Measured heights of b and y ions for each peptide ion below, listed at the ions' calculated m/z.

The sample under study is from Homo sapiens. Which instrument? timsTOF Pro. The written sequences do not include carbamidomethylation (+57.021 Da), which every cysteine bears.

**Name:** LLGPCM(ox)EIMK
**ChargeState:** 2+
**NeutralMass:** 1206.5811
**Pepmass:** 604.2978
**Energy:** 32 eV
1. m/z=227.175 | i=318 | ann=b2
2. m/z=520.280 | i=227 | ann=y4
3. m/z=667.315 | i=227 | ann=y5
4. m/z=817.358 | i=135 | ann=b7
5. m/z=827.346 | i=217 | ann=y6
6. m/z=924.399 | i=195 | ann=y7
7. m/z=930.442 | i=135 | ann=b8
8. m/z=981.420 | i=1000 | ann=y8
9. m/z=1094.504 | i=721 | ann=y9
//

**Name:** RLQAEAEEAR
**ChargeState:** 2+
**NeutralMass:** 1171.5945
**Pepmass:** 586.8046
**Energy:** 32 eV
1. m/z=246.156 | i=1000 | ann=y2
2. m/z=375.199 | i=193 | ann=y3
3. m/z=469.288 | i=398 | ann=b4
4. m/z=598.331 | i=271 | ann=b5
5. m/z=669.368 | i=331 | ann=b6
6. m/z=798.410 | i=349 | ann=b7
7. m/z=903.417 | i=271 | ann=y8
8. m/z=927.453 | i=476 | ann=b8
9. m/z=1016.501 | i=307 | ann=y9
//

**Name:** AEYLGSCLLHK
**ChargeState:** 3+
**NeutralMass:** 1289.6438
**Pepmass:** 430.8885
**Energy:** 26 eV
1. m/z=284.172 | i=500 | ann=y2
2. m/z=364.150 | i=488 | ann=b3
3. m/z=379.205 | i=144 | ann=y6^2
4. m/z=407.716 | i=725 | ann=y7^2
5. m/z=510.340 | i=844 | ann=y4
6. m/z=670.370 | i=581 | ann=y5
7. m/z=757.403 | i=819 | ann=y6
8. m/z=814.424 | i=1000 | ann=y7
9. m/z=927.508 | i=200 | ann=y8
//

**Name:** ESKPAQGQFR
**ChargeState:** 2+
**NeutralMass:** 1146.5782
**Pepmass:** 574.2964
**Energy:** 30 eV
1. m/z=450.246 | i=825 | ann=y3
2. m/z=507.267 | i=622 | ann=y4
3. m/z=635.326 | i=1000 | ann=y5
4. m/z=706.363 | i=573 | ann=y6
5. m/z=803.416 | i=874 | ann=y7
6. m/z=931.511 | i=505 | ann=y8
//

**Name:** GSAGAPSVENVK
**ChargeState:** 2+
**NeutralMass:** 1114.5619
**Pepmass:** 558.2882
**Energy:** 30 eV
1. m/z=216.098 | i=439 | ann=b3
2. m/z=273.119 | i=483 | ann=b4
3. m/z=344.156 | i=307 | ann=b5
4. m/z=360.224 | i=288 | ann=y3
5. m/z=489.267 | i=429 | ann=y4
6. m/z=528.241 | i=449 | ann=b7
7. m/z=588.335 | i=639 | ann=y5
8. m/z=627.310 | i=458 | ann=b8
9. m/z=675.367 | i=449 | ann=y6
10. m/z=772.420 | i=1000 | ann=y7
11. m/z=843.457 | i=917 | ann=y8
12. m/z=870.395 | i=268 | ann=b10
13. m/z=900.479 | i=780 | ann=y9
14. m/z=971.516 | i=390 | ann=y10
//